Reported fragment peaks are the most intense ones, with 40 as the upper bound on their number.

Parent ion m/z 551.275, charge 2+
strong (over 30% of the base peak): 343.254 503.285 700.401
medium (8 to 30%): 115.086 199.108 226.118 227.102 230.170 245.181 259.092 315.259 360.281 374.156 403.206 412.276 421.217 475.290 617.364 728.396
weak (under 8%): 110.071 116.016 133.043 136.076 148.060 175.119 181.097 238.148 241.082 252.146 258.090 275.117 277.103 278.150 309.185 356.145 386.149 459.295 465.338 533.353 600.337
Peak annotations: 148.06 -> y1 +E, 277.10 -> y2 +E, 374.16 -> y3 +P, 343.25 -> b1 +(+229.16)-I, 503.29 -> b2 +C(+57.02), 600.34 -> b3 +P, 728.40 -> b4 +Q, 259.09 -> y2-H2O, 356.15 -> y3-H2O, 315.26 -> a1, 475.29 -> a2, 700.40 -> a4, 199.11 -> int(PE-CO), 226.12 -> int(PQ), 227.10 -> int(PE), 258.09 -> int(C(+57.02)P), 386.15 -> int(C(+57.02)PQ), 133.04 -> immonium C(cam), 230.17 -> tag ion
Leading candidate: (+229.16)-IC(+57.02)PQPEE - high
Modified residues: a TMT 6/10/11-plex tag on the N-terminus and carbamidomethylation on C2; Cleavages seen: 6 of 6; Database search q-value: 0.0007; Neutral mass: 1100.535 Da; Cleavage: one end was not made by the enzyme; Residues the ladder does not order: none

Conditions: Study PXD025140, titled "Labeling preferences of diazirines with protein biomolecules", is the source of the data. Sampled organism(s): Homo sapiens. Sample details: strain: SK-N-SH; material: cells; extract: streptavidin enrichment of probe-labelled proteins, tryptic peptides; fraction: fraction 1. The digesting enzyme was trypsin. Data were collected with HCD fragmentation on Orbitrap Fusion.